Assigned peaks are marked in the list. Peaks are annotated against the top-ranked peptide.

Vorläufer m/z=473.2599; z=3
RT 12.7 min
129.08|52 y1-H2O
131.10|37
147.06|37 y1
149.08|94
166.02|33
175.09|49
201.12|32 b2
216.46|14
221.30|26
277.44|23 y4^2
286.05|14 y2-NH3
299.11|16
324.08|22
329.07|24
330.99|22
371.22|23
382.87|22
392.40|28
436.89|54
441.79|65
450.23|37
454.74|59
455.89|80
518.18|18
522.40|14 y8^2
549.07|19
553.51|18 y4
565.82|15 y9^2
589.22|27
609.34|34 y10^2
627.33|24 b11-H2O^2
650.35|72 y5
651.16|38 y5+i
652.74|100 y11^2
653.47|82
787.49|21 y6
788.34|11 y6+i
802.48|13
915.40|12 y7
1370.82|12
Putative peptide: ISSSQQHPHLRK [secure]
Monoisotopic mass: 1416.7586 Da
Explained intensity: 37%
Cleavages seen: 9 of 11
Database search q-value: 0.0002
Protein match: Neurofibromin (NF1, P21359)
Protein positions: 2584-2595
Taxon: Homo sapiens
Order not fixed by the main ion series: H9-R11

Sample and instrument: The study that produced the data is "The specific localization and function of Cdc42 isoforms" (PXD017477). The sample analysed here came from Homo sapiens. Conditions of this sample: strain: HEK; material: cell lysate; extract: GFP-Trap immunoprecipitation, on-bead trypsin/LysC digest; time: 2 days after transfection. Cleaved with trypsin. Note that the data were acquired on Orbitrap Fusion with HCD fragmentation. MS2 resolution: low (0.5 m/z tolerance).